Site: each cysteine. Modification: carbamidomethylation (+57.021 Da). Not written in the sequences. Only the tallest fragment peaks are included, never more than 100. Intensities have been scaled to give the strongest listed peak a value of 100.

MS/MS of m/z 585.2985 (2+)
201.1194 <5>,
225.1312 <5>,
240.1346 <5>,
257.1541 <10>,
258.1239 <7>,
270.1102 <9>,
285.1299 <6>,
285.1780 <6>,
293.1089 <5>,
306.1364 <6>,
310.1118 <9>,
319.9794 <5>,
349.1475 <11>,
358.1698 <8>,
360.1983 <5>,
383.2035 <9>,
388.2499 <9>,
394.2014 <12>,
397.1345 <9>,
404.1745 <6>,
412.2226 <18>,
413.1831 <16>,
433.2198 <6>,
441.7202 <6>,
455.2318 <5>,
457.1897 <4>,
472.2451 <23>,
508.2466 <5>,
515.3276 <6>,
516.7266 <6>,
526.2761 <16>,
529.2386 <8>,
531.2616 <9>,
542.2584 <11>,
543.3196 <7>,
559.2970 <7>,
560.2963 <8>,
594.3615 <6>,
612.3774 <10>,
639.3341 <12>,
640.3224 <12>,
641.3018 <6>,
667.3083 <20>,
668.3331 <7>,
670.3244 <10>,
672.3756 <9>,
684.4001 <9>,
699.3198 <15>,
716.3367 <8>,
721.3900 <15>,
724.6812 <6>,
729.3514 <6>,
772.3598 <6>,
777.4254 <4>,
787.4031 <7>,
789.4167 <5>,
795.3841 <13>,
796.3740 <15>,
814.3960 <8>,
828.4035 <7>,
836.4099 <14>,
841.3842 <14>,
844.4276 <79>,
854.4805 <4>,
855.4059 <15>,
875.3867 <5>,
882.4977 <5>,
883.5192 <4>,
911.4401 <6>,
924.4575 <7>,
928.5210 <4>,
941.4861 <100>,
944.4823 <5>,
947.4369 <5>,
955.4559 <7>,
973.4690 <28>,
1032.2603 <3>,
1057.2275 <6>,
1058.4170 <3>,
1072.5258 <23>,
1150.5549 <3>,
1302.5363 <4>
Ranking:
- DIPGDIFHQK (confident)
Modifications: none
Elemental formula: C53H80N14O16
Precursor mass error: -4.5 ppm
Explained intensity: 31%
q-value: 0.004
Species: Mus musculus
Neutral mass: 1168.582 Da
Fragment annotation:
  201.1194 a(2)
  394.2014 y(6)++
  412.2226 y(3)
  526.2761 internal-IFHQ
  542.2584 y(4)-NH3
  559.2970 y(4)
  672.3756 y(5)
  787.4031 y(6)
  844.4276 y(7)
  924.4575 y(8)-NH3
  941.4861 y(8)

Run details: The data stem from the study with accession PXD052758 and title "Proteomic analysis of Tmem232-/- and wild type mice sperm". Biological source: Mus musculus. Conditions of this sample: material: sperm from caudal epididymis; time: 8 weeks old; multiplexed genotypes: Tmem232 knockout and wild type. The proteins had been digested by trypsin. Run on timsTOF Pro. Where isotope peaks gave a fragment's charge, it was converted to its singly charged m/z.